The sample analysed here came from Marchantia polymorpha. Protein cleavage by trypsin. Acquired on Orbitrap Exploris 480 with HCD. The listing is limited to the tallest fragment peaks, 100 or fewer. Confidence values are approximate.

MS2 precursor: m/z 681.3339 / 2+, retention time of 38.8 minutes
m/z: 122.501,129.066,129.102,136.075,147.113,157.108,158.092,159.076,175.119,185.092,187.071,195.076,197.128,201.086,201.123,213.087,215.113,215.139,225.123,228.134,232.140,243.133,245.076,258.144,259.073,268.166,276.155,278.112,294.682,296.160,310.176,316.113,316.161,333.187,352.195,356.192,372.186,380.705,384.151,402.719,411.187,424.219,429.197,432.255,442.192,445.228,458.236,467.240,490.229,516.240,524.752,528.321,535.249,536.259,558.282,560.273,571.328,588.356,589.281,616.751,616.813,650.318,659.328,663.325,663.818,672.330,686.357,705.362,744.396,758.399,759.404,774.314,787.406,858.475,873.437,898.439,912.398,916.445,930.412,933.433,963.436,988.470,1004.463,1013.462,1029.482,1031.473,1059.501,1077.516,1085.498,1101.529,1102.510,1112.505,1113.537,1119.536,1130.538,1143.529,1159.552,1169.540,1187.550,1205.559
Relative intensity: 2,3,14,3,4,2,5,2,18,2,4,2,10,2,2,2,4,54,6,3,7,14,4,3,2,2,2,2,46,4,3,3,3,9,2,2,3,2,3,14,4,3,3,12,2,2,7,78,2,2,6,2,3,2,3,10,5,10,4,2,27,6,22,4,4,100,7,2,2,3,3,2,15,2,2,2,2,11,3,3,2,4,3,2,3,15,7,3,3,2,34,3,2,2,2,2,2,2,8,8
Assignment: EIADETDRVTGR
Assignment confidence: 99%
Elemental formula: C54H92N18O23 | Precursor mass error: -3.7 ppm | Intensity explained: 70% | Bond coverage: 11 of 11 | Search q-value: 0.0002 | Neutral mass: 1360.653 Da
Peak identities: precursor-H2O++ = 672.33, y8++ = 467.24, a2 = 215.14, y10-NH3 = 1102.51, y11++ = 616.81, y1 = 175.12, y7-NH3 = 787.41, y9-NH3 = 1031.47, y7++ = 402.72, b2 = 243.13, y4 = 432.26, y8-NH3 = 916.45, y5 = 588.36, y10++ = 560.27, y3 = 333.19, b11 = 1187.55, y8-H2O++ = 458.24, y2 = 232.14, y6-NH3 = 686.36, y9++ = 524.75, b2-H2O = 225.12, y1-NH3 = 158.09, y5-NH3 = 571.33, b4-H2O = 411.19, int. AD = 187.07, y2-NH3 = 215.11, b3-H2O = 296.16, int. DE = 245.08, int. VTG = 258.14, b4 = 429.20, y3-NH3 = 316.16, int. ADE = 316.11, b8 = 930.41, b9 = 1029.48, y6++ = 352.20, y10 = 1119.54, y9-NH3++ = 516.24, b10 = 1130.54, a11 = 1159.55, int. TG = 159.08, y10-H2O = 1101.53, b11-H2O = 1169.54, int. VT = 201.12, b7 = 774.31, b8-H2O = 912.40, y1-H2O = 157.11